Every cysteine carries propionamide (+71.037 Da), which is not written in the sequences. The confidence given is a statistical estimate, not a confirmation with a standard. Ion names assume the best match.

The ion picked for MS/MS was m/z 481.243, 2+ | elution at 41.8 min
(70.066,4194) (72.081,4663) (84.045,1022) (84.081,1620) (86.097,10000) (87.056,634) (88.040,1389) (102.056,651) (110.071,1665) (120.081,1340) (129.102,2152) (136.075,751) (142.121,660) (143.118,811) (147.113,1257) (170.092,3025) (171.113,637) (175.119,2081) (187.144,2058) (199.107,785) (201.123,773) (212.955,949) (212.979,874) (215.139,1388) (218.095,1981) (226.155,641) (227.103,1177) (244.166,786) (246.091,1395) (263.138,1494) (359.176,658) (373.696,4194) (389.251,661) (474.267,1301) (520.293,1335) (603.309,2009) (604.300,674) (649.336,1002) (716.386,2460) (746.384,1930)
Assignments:
y(1): 175.119
y(4): 474.267
y(5): 603.309
y(6): 716.386
b(2): 246.091
b(3): 359.176
a(1): 87.056
a(2): 218.095
Imm-V: 72.081
Imm-E-H2O: 84.045
Imm-L/I: 86.097
Imm-E: 102.056
Proposed peptides:
- NMLEAVER | 0.95
Molecular formula: C39H68N12O14S | Calculated mass: 960.4699 Da | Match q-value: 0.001 | Organism: Bos taurus | Measured neutral mass: 960.471 Da | Stretches of unproven order: N1-M2, A5-E7
Looks chimeric with: LTPEMLTR (2+, m/z 480.76): b(2) 215.139, y(3) 389.251, y(4) 520.293, y(5) 649.336, y(6) 746.384

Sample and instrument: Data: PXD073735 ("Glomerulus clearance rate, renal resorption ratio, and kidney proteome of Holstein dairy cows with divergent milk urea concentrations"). Sample organism: Bos taurus. Recorded for this sample: strain: German Holstein; material: kidney cortex and medulla; medium: total mixed ration, 15% crude protein. Enzyme: trypsin. Instrument used: Q Exactive HF.